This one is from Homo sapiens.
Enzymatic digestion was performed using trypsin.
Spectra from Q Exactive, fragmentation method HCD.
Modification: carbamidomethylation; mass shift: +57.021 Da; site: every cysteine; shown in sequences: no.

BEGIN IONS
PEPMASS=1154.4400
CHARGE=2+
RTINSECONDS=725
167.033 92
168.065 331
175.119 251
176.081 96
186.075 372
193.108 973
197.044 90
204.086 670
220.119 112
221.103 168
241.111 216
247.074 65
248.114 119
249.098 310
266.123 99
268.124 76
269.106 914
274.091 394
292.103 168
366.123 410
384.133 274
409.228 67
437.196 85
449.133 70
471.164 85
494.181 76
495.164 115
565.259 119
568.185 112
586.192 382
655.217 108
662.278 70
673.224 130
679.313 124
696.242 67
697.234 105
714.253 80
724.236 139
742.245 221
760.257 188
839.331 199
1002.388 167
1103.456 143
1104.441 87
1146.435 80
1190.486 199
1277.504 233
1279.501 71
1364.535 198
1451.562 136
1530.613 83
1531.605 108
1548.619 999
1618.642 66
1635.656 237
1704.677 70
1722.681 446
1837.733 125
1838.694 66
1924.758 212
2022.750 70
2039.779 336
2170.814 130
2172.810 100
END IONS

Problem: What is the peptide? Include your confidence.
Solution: {"HMDSDSSPSSSSTYCNQMMR": "99%"}

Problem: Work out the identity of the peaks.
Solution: 175.12 is y1 +R, 437.20 is y3 +MM, 565.26 is y4 +Q, 839.33 is y6 +CN, 1002.39 is y7 +Y, 1103.46 is y8 +T, 1190.49 is y9 +S, 1277.50 is y10 +S, 1364.54 is y11 +S, 1451.56 is y12 +S, 1548.62 is y13 +P, 1635.66 is y14 +S, 1722.68 is y15 +S, 1837.73 is y16 +D, 1924.76 is y17 +S, 2039.78 is y18 +D, 2170.81 is y19 +M, 269.11 is b2 +HM, 384.13 is b3 +D, 471.16 is b4 +S, 586.19 is b5 +D, 673.22 is b6 +S, 760.26 is b7 +S, 662.28 is y5-NH3, 1530.61 is y13-H2O, 1531.61 is y13-NH3, 1618.64 is y14-NH3, 1704.68 is y15-H2O, 2022.75 is y18-NH3, 366.12 is b3-H2O, 568.19 is b5-H2O, 655.22 is b6-H2O, 742.25 is b7-H2O, 241.11 is a2, 247.07 is int. MD, 449.13 is int. MDSD

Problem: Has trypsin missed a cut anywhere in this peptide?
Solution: No missed cleavages.

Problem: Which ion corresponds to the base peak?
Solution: m/z 1548.619: y13, the last 13 residues (PSSSSTYCNQMMR), charge 1+.

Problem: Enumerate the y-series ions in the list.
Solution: y1, y3, y4, y6, y7, y8, y9, y10, y11, y12, y13, y14, y15, y16, y17, y18 and y19.

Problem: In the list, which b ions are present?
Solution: b2, b3, b4, b5, b6 and b7.